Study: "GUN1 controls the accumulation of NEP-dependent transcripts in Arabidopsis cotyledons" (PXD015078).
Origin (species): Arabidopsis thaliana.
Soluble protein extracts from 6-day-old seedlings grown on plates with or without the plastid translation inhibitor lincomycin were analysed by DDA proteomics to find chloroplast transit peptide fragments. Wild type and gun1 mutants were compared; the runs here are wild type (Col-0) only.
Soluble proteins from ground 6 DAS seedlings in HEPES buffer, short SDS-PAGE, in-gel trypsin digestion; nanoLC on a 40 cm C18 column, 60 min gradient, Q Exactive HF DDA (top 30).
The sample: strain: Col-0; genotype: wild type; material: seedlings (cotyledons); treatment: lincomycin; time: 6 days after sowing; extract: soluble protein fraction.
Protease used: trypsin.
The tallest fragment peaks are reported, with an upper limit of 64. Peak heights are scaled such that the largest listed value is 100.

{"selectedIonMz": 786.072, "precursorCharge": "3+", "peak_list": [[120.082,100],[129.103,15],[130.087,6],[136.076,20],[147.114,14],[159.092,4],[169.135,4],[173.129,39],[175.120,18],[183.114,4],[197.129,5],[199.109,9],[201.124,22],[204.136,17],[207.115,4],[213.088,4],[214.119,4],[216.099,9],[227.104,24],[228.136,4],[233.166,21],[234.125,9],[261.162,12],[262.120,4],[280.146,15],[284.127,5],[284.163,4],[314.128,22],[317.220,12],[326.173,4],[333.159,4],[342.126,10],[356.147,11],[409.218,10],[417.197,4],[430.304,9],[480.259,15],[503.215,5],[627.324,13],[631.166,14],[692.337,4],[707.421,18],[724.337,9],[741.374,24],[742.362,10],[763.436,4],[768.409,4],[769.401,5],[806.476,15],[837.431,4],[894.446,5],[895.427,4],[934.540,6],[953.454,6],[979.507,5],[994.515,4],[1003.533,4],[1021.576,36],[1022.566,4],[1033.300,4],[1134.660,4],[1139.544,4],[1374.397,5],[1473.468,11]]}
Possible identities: {"SPVLYWLSGLTC[+57.0215]TDENFIIK": 0.90}
Mods: carbamidomethylation on C12
Elemental formula: C109H166N24O32S
Matched intensity: 25%
Bonds covered: 6 of 19
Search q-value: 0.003
Marked peaks:
120.082  imm(F)
129.103  y1-H2O
130.087  y1-NH3
136.076  imm(Y)
147.114  y1
159.092  imm(W)
284.163  b3
763.436  y6
979.507  y8
1003.533  b9
1139.544  y9